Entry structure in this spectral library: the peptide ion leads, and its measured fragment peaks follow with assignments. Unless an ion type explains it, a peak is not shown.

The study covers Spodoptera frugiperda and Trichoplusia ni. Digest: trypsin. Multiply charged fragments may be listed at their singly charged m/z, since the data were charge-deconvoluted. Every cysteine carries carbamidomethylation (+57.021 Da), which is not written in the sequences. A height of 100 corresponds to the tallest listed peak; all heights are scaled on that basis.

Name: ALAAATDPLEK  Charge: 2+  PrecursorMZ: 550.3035
	129.102		35 <y1-H2O>
	130.086		15 <y1-NH3>
	147.113		26 <y1>
	157.133		100 <a2>
	185.128		55 <b2>
	214.118		4 <AAA internal>
	256.164		19 <b3>
	258.144		13 <y2-H2O>
	276.155		12 <y2>
	327.200		4 <b4>
	340.186		11 <PLE internal>
	389.239		9 <y3>
	486.292		48 <y4>
	601.318		4 <y5>
	702.368		8 <y6>
	773.403		13 <y7>
	844.438		10 <y8>
	915.478		17 <y9>
ID confidence: 99%

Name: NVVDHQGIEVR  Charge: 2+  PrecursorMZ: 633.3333
	175.120		7 <y1>
	186.124		35 <a2>
	214.119		24 <b2>
	243.135		3 <IE internal>
	253.095		2 <DH internal>
	274.187		20 <y2>
	296.160		4 <b3-NH3>
	313.190		2 <b3>
	314.173		3 <VVD internal>
	403.230		3 <y3>
	468.244		2 <y8-H2O++>
	565.271		9 <b5>
	573.338		19 <y5>
	701.398		26 <y6>
	838.452		51 <y7>
	935.483		10 <y8-H2O>
	953.487		100 <y8>
	1034.537		6 <y9-H2O>
	1052.545		24 <y9>
	1265.664		49 <p>
ID confidence: 99%

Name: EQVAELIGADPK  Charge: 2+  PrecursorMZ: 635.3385
	129.066		22 <GA internal>
	129.102		4 <y1-H2O>
	130.086		3 <y1-NH3>
	147.113		8 <y1>
	171.113		5 <VA internal>
	199.181		17 <LI-CO internal>
	200.140		1 <QV-CO internal>
	201.088		13 <AE internal>
	213.087		2 <DP internal>
	215.139		4 <EL-CO internal>
	226.155		11 <y2-H2O>
	227.176		19 <LI internal>
	228.135		1 <QV internal>
	230.114		4 <a2>
	240.098		59 <b2-H2O>
	241.080		9 <b2-NH3>
	243.134		10 <EL internal>
	244.166		100 <y2>
	258.109		54 <b2>
	300.156		13 <VAE internal>
	314.172		13 <AEL internal>
	339.166		55 <b3-H2O>
	357.176		23 <b3>
	359.194		10 <y3>
	410.204		22 <b4-H2O>
	413.239		10 <VAEL internal>
	427.256		7 <AELI internal>
	428.214		3 <b4>
	430.231		4 <y4>
	487.252		54 <y5>
	539.245		22 <b5-H2O>
	557.254		4 <b5>
	600.336		44 <y6>
	652.334		5 <b6-H2O>
	670.336		16 <b6>
	713.419		46 <y7>
	824.459		6 <y8-H2O>
	842.463		50 <y8>
	913.501		97 <y9>
	1012.568		64 <y10>
	1123.597		3 <y11-NH3>
ID confidence: 99%